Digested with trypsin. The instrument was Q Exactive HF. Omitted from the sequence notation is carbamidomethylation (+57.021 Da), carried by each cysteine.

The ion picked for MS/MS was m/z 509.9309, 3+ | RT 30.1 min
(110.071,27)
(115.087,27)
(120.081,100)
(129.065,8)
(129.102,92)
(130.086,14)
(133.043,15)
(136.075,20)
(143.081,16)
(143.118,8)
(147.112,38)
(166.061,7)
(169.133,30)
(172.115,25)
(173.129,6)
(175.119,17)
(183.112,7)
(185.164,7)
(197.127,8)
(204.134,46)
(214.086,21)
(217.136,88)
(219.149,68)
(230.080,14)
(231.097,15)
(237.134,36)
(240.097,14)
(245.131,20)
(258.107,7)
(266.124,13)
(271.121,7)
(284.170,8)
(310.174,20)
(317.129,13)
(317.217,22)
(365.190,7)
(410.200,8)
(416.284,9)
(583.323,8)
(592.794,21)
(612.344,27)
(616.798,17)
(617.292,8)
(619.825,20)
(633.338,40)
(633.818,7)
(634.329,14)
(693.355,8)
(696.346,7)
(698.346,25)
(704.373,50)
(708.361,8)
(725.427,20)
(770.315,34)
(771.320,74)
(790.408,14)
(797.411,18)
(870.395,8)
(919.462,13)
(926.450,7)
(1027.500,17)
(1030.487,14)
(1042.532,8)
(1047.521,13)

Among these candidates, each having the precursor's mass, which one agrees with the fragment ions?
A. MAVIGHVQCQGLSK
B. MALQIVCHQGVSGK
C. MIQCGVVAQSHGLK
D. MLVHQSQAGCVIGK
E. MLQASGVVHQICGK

Answer: D

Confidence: 0.99
Labelled peaks: [(110.071, "H immonium"), (129.102, "y1-H2O"), (130.086, "y1-NH3"), (133.043, "C(cam) immonium"), (147.112, "y1"), (204.134, "y2"), (217.136, "a2"), (245.131, "b2"), (317.129, "int. GCV"), (317.217, "y3"), (365.190, "int. VHQ"), (416.284, "y4"), (592.794, "y11^2"), (633.338, "y6"), (633.818, "y12-NH3^2"), (696.346, "b6"), (704.373, "y7"), (919.462, "y9"), (1030.487, "y10-NH3"), (1047.521, "y10")]